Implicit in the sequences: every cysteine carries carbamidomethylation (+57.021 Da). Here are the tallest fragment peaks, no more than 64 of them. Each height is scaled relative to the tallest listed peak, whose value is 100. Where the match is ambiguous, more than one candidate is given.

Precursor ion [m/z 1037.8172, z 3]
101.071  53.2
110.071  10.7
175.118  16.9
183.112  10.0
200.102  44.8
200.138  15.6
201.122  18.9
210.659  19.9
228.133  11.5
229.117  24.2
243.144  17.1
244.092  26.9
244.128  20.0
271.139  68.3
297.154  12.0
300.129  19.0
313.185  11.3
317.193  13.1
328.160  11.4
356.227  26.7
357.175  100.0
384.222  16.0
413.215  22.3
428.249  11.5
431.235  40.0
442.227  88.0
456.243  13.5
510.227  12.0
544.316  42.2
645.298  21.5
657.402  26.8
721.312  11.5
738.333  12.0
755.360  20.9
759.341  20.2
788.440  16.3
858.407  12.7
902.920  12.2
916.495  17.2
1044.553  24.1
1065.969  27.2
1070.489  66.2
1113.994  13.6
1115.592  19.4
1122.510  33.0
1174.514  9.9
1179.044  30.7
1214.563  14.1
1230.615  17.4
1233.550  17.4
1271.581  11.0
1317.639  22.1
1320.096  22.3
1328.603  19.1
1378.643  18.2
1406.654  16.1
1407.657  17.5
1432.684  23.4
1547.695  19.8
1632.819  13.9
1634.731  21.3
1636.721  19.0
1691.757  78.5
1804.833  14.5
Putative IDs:
* IDQVNNAIIWGNHSSTQYPDVNHGTVTM	0.99
Elemental formula: C134H203N39O45S
Theoretical neutral mass: 3110.4516 Da
Intensity explained: 41%
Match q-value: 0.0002
From protein: Malate dehydrogenase (LOC116288374, A0A6P8HEL0)
Position in protein: 175-202
Neutral mass: 3110.430 Da
Fragment matches: 101.07 -> Imm-Q; 110.07 -> Imm-H; 201.12 -> a2; 229.12 -> b2; 300.13 -> int NNA; 328.16 -> int VNN; 357.18 -> b3; 413.22 -> int NNAI; 428.25 -> a4; 456.24 -> b4; 645.30 -> y6; 738.33 -> b7-NH3; 755.36 -> b7; 759.34 -> y7; 858.41 -> y8; 1065.97 -> y19++; 1070.49 -> y10; 1113.99 -> y20-NH3++; 1122.51 -> y20++; 1179.04 -> y21++; 1214.56 -> y22++; 1233.55 -> y11; 1271.58 -> y23++; 1320.10 -> y24-NH3++; 1328.60 -> y24++; 1636.72 -> y15

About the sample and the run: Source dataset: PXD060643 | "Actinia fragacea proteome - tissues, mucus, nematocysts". The analysed material came from Actinia fragacea. The peptides come from proteins digested with trypsin. MS instrument: Q Exactive HF | fragmentation: HCD.